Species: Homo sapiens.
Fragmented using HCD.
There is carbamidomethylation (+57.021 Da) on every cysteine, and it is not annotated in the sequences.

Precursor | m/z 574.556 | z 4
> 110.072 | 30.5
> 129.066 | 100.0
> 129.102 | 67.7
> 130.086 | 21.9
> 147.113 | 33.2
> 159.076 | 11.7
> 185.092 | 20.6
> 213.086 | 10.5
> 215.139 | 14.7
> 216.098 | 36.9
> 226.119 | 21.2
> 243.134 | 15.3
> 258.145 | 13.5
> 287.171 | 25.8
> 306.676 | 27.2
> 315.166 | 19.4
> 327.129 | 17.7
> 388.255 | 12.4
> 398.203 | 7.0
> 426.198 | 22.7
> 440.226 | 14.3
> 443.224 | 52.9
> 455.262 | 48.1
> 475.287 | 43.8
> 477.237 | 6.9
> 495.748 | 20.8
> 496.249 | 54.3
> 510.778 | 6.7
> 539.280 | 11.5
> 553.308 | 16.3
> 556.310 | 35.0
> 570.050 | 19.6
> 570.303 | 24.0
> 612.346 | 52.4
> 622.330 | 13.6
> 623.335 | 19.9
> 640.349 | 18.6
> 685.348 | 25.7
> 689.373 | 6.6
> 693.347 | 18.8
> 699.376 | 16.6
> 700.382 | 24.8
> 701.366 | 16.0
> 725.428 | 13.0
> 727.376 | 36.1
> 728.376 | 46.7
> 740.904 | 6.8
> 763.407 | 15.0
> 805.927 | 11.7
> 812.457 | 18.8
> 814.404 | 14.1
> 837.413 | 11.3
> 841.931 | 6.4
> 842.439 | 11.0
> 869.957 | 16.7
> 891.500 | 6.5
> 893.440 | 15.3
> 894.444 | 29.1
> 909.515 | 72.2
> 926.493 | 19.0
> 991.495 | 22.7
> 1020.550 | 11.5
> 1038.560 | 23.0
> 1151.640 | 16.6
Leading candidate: [Acetyl]-STGGVLEESNKIEPSLHSLQK
Assignment confidence: 0.90
Other candidates: nothing close
PTMs: acetylation on the N-terminus; Formula: C98H163N27O36; Protein: Protein-lysine methyltransferase METTL21C (METTL21C, Q5VZV1); Organism: Homo sapiens; Precursor neutral mass: 2294.195 Da; Residues whose order the peaks leave open: S1-V5, S9-K11, L19-Q20
Assigned peaks:
> 110.072 | 30.5 [H immonium]
> 129.066 | 100.0 [?]
> 129.102 | 67.7 [y1-18]
> 130.086 | 21.9 [y1-17]
> 147.113 | 33.2 [y1]
> 159.076 | 11.7 [int. TG]
> 185.092 | 20.6 [int. PS]
> 213.086 | 10.5 [b2-18]
> 215.139 | 14.7 [int. LE-28]
> 216.098 | 36.9 [int. TGG]
> 226.119 | 21.2 [?]
> 243.134 | 15.3 [int. LE]
> 258.145 | 13.5 [y2-17]
> 287.171 | 25.8 [?]
> 306.676 | 27.2 [y5^2]
> 315.166 | 19.4 [int. TGGV]
> 327.129 | 17.7 [b4-18]
> 388.255 | 12.4 [y3]
> 398.203 | 7.0 [?]
> 426.198 | 22.7 [b5-18]
> 440.226 | 14.3 [?]
> 443.224 | 52.9 [?]
> 455.262 | 48.1 [y8^2]
> 475.287 | 43.8 [y4]
> 477.237 | 6.9 [?]
> 495.748 | 20.8 [?]
> 496.249 | 54.3 [?]
> 510.778 | 6.7 [y9-18^2]
> 539.280 | 11.5 [b6-18]
> 553.308 | 16.3 [?]
> 556.310 | 35.0 [?]
> 570.050 | 19.6 [p-18^4]
> 570.303 | 24.0 [p-18^4 M+1]
> 612.346 | 52.4 [y5]
> 622.330 | 13.6 [?]
> 623.335 | 19.9 [?]
> 640.349 | 18.6 [?]
> 685.348 | 25.7 [?]
> 689.373 | 6.6 [?]
> 693.347 | 18.8 [?]
> 699.376 | 16.6 [?]
> 700.382 | 24.8 [?]
> 701.366 | 16.0 [?]
> 725.428 | 13.0 [y6]
> 727.376 | 36.1 [?]
> 728.376 | 46.7 [?]
> 740.904 | 6.8 [y13^2]
> 763.407 | 15.0 [?]
> 805.927 | 11.7 [?]
> 812.457 | 18.8 [y7]
> 814.404 | 14.1 [?]
> 837.413 | 11.3 [?]
> 841.931 | 6.4 [?]
> 842.439 | 11.0 [?]
> 869.957 | 16.7 [y15^2]
> 891.500 | 6.5 [y8-18]
> 893.440 | 15.3 [?]
> 894.444 | 29.1 [?]
> 909.515 | 72.2 [y8]
> 926.493 | 19.0 [y16^2]
> 991.495 | 22.7 [?]
> 1020.550 | 11.5 [y9-18]
> 1038.560 | 23.0 [y9]
> 1151.640 | 16.6 [y10]